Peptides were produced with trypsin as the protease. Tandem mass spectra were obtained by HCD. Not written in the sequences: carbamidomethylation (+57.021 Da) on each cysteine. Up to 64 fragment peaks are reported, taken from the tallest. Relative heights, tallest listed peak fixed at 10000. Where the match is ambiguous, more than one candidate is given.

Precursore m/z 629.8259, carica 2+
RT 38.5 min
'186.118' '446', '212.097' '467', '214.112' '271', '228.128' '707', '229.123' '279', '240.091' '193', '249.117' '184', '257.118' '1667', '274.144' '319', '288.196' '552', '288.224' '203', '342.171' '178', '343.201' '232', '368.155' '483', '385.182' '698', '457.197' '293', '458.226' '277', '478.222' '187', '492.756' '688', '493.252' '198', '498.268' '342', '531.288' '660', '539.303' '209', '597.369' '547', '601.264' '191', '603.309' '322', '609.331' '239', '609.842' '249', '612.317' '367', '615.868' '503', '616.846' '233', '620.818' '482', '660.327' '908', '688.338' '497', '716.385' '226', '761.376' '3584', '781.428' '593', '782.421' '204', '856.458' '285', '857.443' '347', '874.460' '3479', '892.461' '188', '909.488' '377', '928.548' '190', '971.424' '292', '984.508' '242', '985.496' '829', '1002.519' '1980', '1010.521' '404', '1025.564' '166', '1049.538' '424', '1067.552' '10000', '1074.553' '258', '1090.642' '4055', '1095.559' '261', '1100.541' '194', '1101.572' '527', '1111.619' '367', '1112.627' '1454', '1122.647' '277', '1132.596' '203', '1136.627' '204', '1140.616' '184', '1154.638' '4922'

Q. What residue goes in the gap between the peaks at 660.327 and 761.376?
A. The two peaks differ by 101.049; this matches threonine (T), residue mass 101.048.

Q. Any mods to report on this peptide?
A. Yes, the peptide is modified: carbamylation on the N-terminus.

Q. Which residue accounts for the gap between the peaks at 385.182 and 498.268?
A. Peak-to-peak difference 113.086; matches leucine or isoleucine (L/I), residue mass 113.084.

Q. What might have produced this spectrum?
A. (carb)-NVQLTENEIR
Probability: 0.90
Not ruled out: n/a

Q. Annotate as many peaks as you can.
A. b3-17 at 368.155, b3 at 385.182, internal LTEN at 458.226, y8-18^2 at 492.756, y8-17^2 at 493.252, b4 at 498.268, y4 at 531.288, precursor-18^2 at 620.818, y5 at 660.327, y6 at 761.376, y7-18 at 856.458, y7-17 at 857.443, y7 at 874.460, y8-18 at 984.508, y8-17 at 985.496, y8 at 1002.519

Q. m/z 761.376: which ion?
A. m/z 761.376 is due to y6, that is, the last 6 residues (TENEIR), charge 1+.

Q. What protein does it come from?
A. Serine/threonine-protein phosphatase PP1-alpha catalytic subunit (PPP1CA, P62136), residues 27 to 36.